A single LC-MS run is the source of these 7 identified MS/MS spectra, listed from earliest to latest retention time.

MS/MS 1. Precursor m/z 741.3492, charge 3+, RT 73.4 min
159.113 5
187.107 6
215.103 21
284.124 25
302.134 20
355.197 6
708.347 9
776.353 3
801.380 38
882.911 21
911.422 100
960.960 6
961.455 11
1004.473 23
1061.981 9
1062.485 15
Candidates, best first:
1) VDSVGYGETRPVADNATEEGR [0.90]
Intensity explained: 96%; Backbone bonds with an ion: 8 of 20; Measured neutral mass: 2221.026 Da
Ion assignments: y17++ = 911.422, y15++ = 801.380, b3-H2O = 284.124, y19++ = 1004.473, y16++ = 882.911, b2 = 215.103, b3 = 302.134, y20++ isotope = 1062.485, y18++ isotope = 961.455, y13++ = 708.347, y20++ = 1061.981, y18++ = 960.960, a2 = 187.107, y7 = 776.353

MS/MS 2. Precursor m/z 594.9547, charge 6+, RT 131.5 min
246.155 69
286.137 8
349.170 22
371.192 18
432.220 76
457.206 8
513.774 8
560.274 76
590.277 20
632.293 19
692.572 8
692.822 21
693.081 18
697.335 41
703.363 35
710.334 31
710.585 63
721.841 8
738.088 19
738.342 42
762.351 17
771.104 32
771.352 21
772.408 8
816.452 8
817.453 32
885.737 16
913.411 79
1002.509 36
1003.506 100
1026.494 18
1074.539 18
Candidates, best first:
1) VVDGLDQAIEHINHYGSHHTDSIISEHQGEAR [0.90]
Intensity explained: 46%; Backbone bonds with an ion: 8 of 31; Measured neutral mass: 3563.685 Da
Ion assignments: y8 = 913.411, y5 = 560.274, y4 = 432.220, y2 = 246.155, y6 = 697.335, b7-NH3 = 710.334, y6++ = 349.170, y9 = 1026.494, b4 = 371.192, y13++ = 721.841, y8++ = 457.206, internal DGL = 286.137

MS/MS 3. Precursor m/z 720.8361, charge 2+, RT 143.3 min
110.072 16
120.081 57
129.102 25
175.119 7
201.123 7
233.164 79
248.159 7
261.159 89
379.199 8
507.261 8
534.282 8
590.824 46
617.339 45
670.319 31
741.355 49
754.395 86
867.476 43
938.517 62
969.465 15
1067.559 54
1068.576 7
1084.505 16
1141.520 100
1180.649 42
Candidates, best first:
1) ADIGDDLAYQMTK [0.99]
Intensity explained: 28%; Backbone bonds with an ion: 8 of 12; Measured neutral mass: 1439.658 Da
Ion assignments: y10 = 1141.520, y6 = 741.355, y5 = 670.319, y1-H2O = 129.102, y9 = 1084.505, y8 = 969.465, y4 = 507.261, y3 = 379.199, y2 = 248.159
Probable co-eluting peptide: FLLEALHNQVTR/2 at m/z 720.90, with y1 = 175.119, b2 = 261.159, y6 = 754.395, y7 = 867.476, y8 = 938.517, y9 = 1067.559

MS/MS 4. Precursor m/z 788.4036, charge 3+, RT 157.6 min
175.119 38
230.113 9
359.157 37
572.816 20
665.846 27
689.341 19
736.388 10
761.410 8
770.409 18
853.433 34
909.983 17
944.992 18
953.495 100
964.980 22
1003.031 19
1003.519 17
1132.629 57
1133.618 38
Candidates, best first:
1) TGAEVSLFIDADERQIEASRR [0.90]
Intensity explained: 67%; Backbone bonds with an ion: 8 of 20; Measured neutral mass: 2362.189 Da
Ion assignments: y16++ = 953.495, y1 = 175.119, b4 = 359.157, y14++ = 853.433, y11++ = 665.846, b18-NH3++ = 964.980, y9++ = 572.816, y17++ = 1003.031, y16-NH3++ = 944.992, y15++ = 909.983, b3 = 230.113

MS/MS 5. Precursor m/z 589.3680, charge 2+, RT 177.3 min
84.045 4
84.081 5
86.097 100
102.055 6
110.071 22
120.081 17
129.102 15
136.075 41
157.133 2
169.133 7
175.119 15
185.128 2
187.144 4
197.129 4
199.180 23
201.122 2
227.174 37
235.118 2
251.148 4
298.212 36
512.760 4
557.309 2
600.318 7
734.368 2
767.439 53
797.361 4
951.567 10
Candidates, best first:
1) LLALPLPEGVR [0.99]
Intensity explained: 68%; Backbone bonds with an ion: 5 of 10; Measured neutral mass: 1176.721 Da
Ion assignments: Imm-L/I = 86.097, y7 = 767.439, b2 = 227.174, b3 = 298.212, a2 = 199.180, y1 = 175.119, y9 = 951.567, Imm-E = 102.055, Imm-E-H2O = 84.045, internal LA-CO = 157.133, y5 = 557.309, internal LA = 185.128

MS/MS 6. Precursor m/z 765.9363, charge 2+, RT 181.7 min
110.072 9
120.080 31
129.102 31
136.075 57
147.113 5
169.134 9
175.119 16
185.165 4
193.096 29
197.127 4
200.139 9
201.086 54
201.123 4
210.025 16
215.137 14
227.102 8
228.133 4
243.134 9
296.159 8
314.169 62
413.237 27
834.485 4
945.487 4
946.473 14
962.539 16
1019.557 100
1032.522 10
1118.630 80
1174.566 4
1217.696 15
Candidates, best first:
1) EALVVGGALYIVGNR [0.99]
Intensity explained: 67%; Backbone bonds with an ion: 7 of 14; Measured neutral mass: 1529.858 Da
Ion assignments: y10 = 1019.557, y11 = 1118.630, b3 = 314.169, Imm-Y = 136.075, b2 = 201.086, b4 = 413.237, y9 = 962.539, y1 = 175.119, y12 = 1217.696, b3-H2O = 296.159, y7 = 834.485

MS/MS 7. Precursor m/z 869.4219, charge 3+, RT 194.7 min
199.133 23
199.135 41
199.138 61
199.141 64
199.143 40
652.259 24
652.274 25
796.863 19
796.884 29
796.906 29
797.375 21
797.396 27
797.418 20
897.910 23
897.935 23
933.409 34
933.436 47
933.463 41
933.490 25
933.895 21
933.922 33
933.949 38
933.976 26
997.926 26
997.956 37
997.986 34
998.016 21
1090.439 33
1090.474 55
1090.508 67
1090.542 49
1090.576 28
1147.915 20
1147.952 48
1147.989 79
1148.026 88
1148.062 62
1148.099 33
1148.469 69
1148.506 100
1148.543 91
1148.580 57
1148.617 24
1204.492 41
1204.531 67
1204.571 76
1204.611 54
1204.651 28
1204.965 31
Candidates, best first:
1) VVIDGQEASDERLC(cam)EAFAAVEAAR [0.90]
Intensity explained: 20%; Backbone bonds with an ion: 7 of 23; Measured neutral mass: 2605.244 Da
Ion assignments: y21++ = 1148.026, y22++ = 1204.571, y20++ = 1090.508, y17++ = 933.436, b2 = 199.143, y18++ = 997.956, y14++ = 796.906, y16++ = 897.935

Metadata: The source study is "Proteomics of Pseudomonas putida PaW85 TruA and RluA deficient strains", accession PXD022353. The specimen is from Pseudomonas putida KT2440. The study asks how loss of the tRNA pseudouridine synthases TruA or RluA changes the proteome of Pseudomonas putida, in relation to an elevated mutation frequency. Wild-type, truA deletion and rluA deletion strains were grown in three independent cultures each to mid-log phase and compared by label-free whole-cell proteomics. Sample conditions: strain: PaW85 (KT2440 isogenic); material: whole cells; genotype: wild type; medium: M9 glucose + casamino acids; time: mid-log phase. Enzyme: trypsin. Mass spectrometer: LTQ Orbitrap XL.